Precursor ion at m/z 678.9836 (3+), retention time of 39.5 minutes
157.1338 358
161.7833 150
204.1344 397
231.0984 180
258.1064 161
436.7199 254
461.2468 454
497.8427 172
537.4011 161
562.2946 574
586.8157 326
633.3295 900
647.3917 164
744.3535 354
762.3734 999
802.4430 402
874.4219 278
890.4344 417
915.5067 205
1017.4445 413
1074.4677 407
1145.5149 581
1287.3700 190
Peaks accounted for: y4 461.25; y5 +T 562.29; y6 +A 633.33; y7 +E 762.37; y8 +Q 890.43; b2 +TE 231.10; b6 744.35; b9 +SAD 1017.44; b10 +G 1074.47; b11 +A 1145.51; y8-H2O^2 436.72; QE internal 258.11
Possible identities:
- TEDRELSADGAQEATGTQR | 99%
PTMs: none | Formula: C79H131N27O36 | Monoisotopic mass: 2033.9250 Da | Intensity explained: 67% | Taxon: Mus musculus | Residues the ladder does not order: T1-E2, D3-L6, S7-D9, G16-R19

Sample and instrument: Taxon: Mus musculus. Protein digestion was performed with trypsin. Fragmentation: HCD; instrument: Orbitrap Exploris 480.